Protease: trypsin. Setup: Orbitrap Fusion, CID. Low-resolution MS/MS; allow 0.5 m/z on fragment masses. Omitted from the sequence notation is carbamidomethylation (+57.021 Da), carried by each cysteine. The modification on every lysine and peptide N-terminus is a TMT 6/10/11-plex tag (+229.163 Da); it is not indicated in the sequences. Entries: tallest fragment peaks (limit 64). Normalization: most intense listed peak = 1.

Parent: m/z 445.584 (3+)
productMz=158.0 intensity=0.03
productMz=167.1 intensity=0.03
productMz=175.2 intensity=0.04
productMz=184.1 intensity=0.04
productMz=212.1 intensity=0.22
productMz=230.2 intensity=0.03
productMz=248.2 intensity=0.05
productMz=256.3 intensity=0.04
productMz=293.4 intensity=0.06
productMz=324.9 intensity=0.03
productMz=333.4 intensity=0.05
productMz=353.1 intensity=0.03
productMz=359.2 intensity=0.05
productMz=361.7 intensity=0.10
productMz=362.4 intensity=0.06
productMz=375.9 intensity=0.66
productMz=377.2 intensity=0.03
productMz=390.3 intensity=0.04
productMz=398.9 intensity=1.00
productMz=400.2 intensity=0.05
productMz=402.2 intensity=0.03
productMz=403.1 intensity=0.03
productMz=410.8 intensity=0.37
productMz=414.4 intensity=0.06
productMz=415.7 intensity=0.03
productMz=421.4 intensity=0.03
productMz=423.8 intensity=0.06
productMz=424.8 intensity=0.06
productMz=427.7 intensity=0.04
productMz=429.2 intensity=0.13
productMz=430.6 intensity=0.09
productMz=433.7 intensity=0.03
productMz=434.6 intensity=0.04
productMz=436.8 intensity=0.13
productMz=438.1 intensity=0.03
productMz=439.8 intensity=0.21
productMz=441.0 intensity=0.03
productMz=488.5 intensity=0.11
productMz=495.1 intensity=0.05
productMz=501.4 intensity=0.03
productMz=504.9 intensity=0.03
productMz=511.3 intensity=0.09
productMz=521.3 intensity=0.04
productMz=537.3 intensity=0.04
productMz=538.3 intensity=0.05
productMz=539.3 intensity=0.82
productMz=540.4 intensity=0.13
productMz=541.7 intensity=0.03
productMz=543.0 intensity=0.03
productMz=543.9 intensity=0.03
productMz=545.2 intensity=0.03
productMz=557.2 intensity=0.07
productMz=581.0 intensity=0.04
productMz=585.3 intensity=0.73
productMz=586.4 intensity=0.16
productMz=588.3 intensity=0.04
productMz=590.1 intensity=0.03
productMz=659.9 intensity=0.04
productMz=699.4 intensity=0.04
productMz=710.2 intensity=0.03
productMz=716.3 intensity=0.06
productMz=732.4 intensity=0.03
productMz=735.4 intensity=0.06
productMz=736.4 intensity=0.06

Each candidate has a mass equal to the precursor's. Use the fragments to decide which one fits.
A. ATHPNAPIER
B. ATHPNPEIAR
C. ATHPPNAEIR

The answer is B.

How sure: 99%
Assignments: 175.2 y1 +R; 359.2 y3 +IA; 585.3 y5 +PE; 699.4 y6 +N; 398.9 y7²⁺ +P; 402.2 b2 +AT; 539.3 b3 +H; 375.9 b5²⁺ +PN; 511.3 a3; 488.5 y4 or b7²⁺; 439.8 prec-H2O³⁺; 540.4 b3+i; 586.4 y5+i